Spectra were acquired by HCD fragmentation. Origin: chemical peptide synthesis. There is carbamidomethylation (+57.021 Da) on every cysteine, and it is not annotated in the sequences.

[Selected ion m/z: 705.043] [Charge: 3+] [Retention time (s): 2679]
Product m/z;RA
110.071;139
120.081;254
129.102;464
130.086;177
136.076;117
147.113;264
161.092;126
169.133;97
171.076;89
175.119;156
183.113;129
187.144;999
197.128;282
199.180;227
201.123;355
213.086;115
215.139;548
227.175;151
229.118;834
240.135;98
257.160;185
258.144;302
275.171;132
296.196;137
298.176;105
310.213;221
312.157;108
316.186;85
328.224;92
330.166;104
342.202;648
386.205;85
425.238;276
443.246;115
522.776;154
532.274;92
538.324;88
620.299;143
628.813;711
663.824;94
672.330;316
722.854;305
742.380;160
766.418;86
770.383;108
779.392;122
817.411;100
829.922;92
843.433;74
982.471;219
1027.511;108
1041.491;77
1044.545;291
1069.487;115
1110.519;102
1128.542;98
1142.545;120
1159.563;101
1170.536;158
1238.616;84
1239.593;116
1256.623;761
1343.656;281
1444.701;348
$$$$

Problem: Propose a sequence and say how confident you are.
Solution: LDLLTITSPDNLREGAEQK
Reliability: 99%

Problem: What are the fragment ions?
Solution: 147.113 y1, 275.171 y2, 532.274 y5, 817.411 y7, 1044.545 y9, 522.776 y9²⁺, 1159.563 y10, 1256.623 y11, 628.813 y11²⁺, 1343.656 y12, 672.330 y12²⁺, 1444.701 y13, 722.854 y13²⁺, 779.392 y14²⁺, 829.922 y15²⁺, 229.118 b2, 342.202 b3, 129.102 y1-H2O, 130.086 y1-NH3, 257.160 y2-H2O, 258.144 y2-NH3, 386.205 y3-H2O, 1027.511 y9-NH3, 1142.545 y10-NH3, 1238.616 y11-H2O, 1239.593 y11-NH3, 620.299 y11-NH3²⁺, 663.824 y12-NH3²⁺, 538.324 b5-H2O, 201.123 a2, 187.144 internal-LT-CO, 197.128 internal-LT-H2O, 199.180 internal-LL-CO, 213.086 internal-PD, 215.139 internal-LT, 227.175 internal-LL, 298.176 internal-TIT-H2O, 310.213 internal-LLT-H2O, 316.186 internal-TIT, 328.224 internal-LLT, 443.246 internal-DLLT

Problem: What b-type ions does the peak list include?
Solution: b2 and b3.

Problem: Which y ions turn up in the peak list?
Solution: y1, y2, y5, y7, y9, y10, y11, y12, y13, y14 and y15.